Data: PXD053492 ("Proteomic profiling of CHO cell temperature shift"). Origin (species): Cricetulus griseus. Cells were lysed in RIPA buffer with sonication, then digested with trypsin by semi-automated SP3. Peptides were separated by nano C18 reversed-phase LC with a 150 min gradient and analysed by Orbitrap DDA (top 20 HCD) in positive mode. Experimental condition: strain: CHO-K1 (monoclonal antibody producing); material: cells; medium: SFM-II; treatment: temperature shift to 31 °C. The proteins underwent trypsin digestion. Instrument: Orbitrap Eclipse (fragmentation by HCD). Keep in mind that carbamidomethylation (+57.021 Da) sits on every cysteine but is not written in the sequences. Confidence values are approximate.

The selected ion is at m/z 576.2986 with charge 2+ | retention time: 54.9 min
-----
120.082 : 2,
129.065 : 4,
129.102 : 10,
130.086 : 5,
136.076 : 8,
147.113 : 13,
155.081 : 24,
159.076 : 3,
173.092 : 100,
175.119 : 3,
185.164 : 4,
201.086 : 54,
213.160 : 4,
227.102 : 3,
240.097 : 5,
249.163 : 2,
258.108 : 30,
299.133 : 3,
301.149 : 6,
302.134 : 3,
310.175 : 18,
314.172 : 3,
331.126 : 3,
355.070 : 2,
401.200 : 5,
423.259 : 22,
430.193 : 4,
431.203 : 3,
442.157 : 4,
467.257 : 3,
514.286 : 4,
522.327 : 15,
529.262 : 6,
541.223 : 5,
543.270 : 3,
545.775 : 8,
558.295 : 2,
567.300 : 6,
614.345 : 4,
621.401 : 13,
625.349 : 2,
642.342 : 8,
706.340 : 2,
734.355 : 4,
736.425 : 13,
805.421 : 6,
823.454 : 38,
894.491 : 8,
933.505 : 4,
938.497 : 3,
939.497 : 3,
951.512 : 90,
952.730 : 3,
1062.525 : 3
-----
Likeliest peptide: AEGASDVVLYK [0.99]
Chemical formula: C51H82N12O18; Monoisotopic mass: 1150.5870 Da; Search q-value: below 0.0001; Protein's organism: Cricetulus griseus; Observed mass: 1150.583 Da; Order taken from the database: A1-E2
Peaks accounted for:
-----
120.082 : 2 unknown,
129.065 : 4 internal GA,
129.102 : 10 y1-H2O,
130.086 : 5 y1-NH3,
136.076 : 8 imm Y,
147.113 : 13 y1,
155.081 : 24 unknown,
159.076 : 3 internal AS,
173.092 : 100 a2,
175.119 : 3 unknown,
185.164 : 4 internal VL-CO,
201.086 : 54 b2,
213.160 : 4 internal VL,
227.102 : 3 unknown,
240.097 : 5 b3-H2O,
249.163 : 2 unknown,
258.108 : 30 b3,
299.133 : 3 unknown,
301.149 : 6 unknown,
302.134 : 3 internal SDV,
310.175 : 18 y2,
314.172 : 3 internal DVV,
331.126 : 3 internal GASD,
355.070 : 2 unknown,
401.200 : 5 internal SDVV,
423.259 : 22 y3,
430.193 : 4 unknown,
431.203 : 3 unknown,
442.157 : 4 unknown,
467.257 : 3 y9-H2O²⁺,
514.286 : 4 unknown,
522.327 : 15 y4,
529.262 : 6 unknown,
541.223 : 5 unknown,
543.270 : 3 unknown,
545.775 : 8 unknown,
558.295 : 2 unknown,
567.300 : 6 p-H2O²⁺,
614.345 : 4 unknown,
621.401 : 13 y5,
625.349 : 2 unknown,
642.342 : 8 unknown,
706.340 : 2 unknown,
734.355 : 4 unknown,
736.425 : 13 y6,
805.421 : 6 unknown,
823.454 : 38 y7,
894.491 : 8 y8,
933.505 : 4 y9-H2O,
938.497 : 3 unknown,
939.497 : 3 unknown,
951.512 : 90 y9,
952.730 : 3 unknown,
1062.525 : 3 unknown
-----